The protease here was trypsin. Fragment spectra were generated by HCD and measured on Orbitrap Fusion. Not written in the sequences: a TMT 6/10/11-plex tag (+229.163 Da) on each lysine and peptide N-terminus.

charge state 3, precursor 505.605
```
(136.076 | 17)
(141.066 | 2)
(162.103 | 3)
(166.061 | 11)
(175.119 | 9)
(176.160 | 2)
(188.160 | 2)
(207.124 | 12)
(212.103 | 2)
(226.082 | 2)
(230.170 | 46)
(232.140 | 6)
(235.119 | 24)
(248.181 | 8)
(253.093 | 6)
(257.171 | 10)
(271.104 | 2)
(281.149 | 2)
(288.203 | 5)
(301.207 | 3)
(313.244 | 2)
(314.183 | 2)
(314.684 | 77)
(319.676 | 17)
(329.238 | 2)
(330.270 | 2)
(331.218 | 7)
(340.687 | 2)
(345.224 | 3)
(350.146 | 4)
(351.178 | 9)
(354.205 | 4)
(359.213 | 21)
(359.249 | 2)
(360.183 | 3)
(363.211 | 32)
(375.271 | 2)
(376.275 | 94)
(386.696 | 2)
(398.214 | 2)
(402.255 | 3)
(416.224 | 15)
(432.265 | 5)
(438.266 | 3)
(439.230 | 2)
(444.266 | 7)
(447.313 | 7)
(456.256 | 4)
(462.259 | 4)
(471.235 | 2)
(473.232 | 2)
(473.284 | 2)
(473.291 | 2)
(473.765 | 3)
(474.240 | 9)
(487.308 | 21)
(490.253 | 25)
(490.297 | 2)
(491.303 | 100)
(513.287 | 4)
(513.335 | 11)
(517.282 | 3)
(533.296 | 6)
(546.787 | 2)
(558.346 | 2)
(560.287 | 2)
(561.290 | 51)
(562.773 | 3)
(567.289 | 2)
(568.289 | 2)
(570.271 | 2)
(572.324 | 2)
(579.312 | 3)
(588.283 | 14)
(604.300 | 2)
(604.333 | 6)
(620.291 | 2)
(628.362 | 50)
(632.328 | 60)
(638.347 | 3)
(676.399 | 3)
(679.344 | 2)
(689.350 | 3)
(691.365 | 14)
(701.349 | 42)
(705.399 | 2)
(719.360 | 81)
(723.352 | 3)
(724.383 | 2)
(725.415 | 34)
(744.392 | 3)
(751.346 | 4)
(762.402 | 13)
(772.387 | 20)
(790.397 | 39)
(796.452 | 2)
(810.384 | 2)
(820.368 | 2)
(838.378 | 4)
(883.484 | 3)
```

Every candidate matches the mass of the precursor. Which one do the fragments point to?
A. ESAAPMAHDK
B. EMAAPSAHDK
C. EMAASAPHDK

EMAASAPHDK, candidate C. Matched fragment ions of the b and y series: 7 for A, 11 for B and 16 for C.

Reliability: 99%
Ion assignments:
- 491.303: y2
- 376.275: y1
- 719.360: b5
- 314.684: y3(2+)
- 632.328: b4
- 561.290: b3
- 628.362: y3
- 230.170: cleaved tag
- 701.349: b5-18
- 790.397: b6
- 725.415: y4
- 363.211: y4(2+)
- 490.253: b2
- 235.119: int(PH)
- 359.213: b1
- 772.387: b6-18
- 691.365: a5
- 762.402: a6
- 207.124: int(PH-28)
- 331.218: a1
- 533.296: a3
- 253.093: int(HD)
- 604.333: a4
- 350.146: int(PHD)
- 354.205: y4-18(2+)
- 513.287: y8(2+)
- 462.259: a2
- 883.484: y6
- 796.452: y5
- 359.249: y1-17
- 473.291: y2-18
- 570.271: b9(2+)